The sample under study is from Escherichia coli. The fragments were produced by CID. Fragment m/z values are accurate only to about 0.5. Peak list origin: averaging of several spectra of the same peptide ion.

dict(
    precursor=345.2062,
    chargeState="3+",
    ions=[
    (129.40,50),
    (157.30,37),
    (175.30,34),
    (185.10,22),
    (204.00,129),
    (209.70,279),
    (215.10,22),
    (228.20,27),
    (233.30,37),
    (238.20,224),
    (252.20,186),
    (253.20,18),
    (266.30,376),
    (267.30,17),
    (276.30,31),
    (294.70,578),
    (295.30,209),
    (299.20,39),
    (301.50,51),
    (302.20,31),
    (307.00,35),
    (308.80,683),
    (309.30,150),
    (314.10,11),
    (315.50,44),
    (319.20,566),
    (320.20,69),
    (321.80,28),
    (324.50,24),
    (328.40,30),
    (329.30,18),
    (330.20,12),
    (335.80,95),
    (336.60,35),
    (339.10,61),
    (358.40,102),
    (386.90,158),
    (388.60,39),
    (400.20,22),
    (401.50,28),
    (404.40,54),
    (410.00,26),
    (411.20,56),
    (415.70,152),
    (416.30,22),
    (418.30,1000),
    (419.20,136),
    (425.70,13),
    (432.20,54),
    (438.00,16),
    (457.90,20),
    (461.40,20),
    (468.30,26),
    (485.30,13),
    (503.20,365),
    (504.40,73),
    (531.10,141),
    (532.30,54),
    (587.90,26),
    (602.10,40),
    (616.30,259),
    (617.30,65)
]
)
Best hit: FKGVALVDGK (prob. 99%)
Ion assignments: 204.00 y2, 209.70 y4^2, 252.20 b5^2, 266.30 y5^2, 308.80 b6^2, 319.20 y3, 358.40 b7^2, 415.70 b8^2, 418.30 y4, 419.20 y4 iso1, 432.20 b4, 503.20 b5, 504.40 b5 iso1, 531.10 y5, 616.30 b6, 617.30 b6 iso1